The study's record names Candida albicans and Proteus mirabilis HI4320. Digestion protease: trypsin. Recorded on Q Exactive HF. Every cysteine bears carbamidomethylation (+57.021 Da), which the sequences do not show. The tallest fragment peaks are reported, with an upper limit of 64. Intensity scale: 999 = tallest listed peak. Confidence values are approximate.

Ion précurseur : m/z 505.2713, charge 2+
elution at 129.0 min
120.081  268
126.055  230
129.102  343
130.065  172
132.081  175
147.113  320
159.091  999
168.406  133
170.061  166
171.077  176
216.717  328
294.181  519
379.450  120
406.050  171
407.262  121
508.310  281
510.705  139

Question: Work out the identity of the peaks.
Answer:
147.113  y(1)
294.181  y(2)
407.262  y(3)
508.310  y(4)
129.102  y(1)-H2O
120.081  immonium F
159.091  immonium W

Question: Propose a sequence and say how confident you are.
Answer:
* ESWVTLFK, 98%

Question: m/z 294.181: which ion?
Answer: Identity of m/z 294.181: y(2) - the last 2 residues (FK), charge 1+.

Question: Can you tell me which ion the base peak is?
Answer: m/z 159.091 is labelled immonium W, which refers to the immonium ion of tryptophan.

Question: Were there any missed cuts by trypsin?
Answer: None.